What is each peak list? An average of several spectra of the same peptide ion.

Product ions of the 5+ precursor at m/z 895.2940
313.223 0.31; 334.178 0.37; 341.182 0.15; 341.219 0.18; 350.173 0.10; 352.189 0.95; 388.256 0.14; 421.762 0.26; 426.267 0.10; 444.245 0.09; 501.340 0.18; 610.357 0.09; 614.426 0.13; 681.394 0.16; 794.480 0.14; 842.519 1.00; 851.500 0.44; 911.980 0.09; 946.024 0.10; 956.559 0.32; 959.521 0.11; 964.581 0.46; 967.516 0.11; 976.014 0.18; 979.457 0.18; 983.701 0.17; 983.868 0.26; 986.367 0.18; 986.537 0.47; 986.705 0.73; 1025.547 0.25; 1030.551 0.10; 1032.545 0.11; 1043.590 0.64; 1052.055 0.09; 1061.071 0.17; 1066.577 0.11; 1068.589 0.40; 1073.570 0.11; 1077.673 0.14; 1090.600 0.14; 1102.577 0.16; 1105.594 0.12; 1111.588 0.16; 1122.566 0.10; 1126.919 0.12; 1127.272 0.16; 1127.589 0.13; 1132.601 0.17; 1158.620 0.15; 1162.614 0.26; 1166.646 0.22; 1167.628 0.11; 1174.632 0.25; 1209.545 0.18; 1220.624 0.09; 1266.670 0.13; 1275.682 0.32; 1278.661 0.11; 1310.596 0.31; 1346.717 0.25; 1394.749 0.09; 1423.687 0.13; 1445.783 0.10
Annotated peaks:
m/z 313.223: a4
m/z 341.182: int PTAA
m/z 341.219: b4
m/z 388.256: y4
m/z 421.762: y8²⁺
m/z 444.245: int TTLQ
m/z 501.340: y5
m/z 610.357: b7
m/z 614.426: y6
m/z 681.394: b8
m/z 794.480: b9
m/z 842.519: y8
m/z 851.500: b10
m/z 956.559: y9
m/z 964.581: b11
m/z 1043.590: y10
m/z 1077.673: b12
m/z 1132.601: y31³⁺
m/z 1174.632: y11
m/z 1275.682: y12
m/z 1346.717: y13
m/z 1445.783: y14
Candidate: VGALPTAALGILPSVIGQFHQQQKETTLQVATMSNPMILAGLK
Confidence: 90%
PTMs: none
Molecular formula: C200H335N53O58S2
Calculated mass: 4471.4335 Da
Matched intensity: 42%
Protein match: Uncharacterized HTH-type transcriptional regulator YdcI (ydcI, P77171)
Protein positions: 105-147

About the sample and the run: The sample was obtained from Escherichia coli. Fragmentation was carried out by HCD.